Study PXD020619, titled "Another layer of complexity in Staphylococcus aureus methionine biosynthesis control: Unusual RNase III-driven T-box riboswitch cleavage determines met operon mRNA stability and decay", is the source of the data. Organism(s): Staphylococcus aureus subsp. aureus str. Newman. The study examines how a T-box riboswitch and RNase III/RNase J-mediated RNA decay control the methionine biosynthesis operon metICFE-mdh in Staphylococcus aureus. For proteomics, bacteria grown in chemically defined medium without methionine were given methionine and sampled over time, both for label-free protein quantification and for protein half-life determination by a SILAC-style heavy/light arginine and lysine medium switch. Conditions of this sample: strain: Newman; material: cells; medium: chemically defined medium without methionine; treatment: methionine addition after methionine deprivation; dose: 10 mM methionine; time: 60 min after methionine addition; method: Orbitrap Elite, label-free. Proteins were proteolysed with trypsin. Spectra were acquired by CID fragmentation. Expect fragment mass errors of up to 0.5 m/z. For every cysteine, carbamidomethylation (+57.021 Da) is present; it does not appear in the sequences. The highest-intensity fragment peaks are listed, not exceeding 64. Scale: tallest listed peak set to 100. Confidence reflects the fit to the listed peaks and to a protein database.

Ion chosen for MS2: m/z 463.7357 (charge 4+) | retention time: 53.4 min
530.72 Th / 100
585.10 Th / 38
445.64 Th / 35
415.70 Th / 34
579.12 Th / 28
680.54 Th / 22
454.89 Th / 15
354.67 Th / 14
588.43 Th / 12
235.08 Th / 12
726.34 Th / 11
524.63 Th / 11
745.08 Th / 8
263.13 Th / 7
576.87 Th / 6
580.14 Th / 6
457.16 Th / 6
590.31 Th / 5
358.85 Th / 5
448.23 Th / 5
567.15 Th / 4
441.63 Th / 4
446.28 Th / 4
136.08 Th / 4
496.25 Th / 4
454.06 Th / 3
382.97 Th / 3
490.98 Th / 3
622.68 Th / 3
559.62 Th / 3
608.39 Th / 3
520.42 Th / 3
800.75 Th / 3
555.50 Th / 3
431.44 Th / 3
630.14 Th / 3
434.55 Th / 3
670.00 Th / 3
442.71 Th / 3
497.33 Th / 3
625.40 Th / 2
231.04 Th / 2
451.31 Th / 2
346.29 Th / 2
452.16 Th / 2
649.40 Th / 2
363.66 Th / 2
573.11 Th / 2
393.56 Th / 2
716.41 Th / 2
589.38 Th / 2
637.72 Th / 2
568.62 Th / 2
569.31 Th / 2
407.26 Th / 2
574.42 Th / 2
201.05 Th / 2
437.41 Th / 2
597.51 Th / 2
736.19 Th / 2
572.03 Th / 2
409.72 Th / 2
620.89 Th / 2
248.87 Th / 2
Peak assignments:
- 136.08: Y immonium
- 235.08: a2
- 263.13: b2
- 415.70: y11+++
- 496.25: y4
- 524.63: y14-H2O+++
- 530.72: y9++ or y14+++
- 579.12: y15-H2O+++
- 585.10: y15+++
- 588.43: b11-H2O++
- 608.39: b5
- 680.54: y12++
- 716.41: y6
- 726.34: b13-H2O++
Candidates, best first:
#1 VYTEDGKIDN[+0.9840]GYIHVK, probability 0.55
Observed mass: 1850.914 Da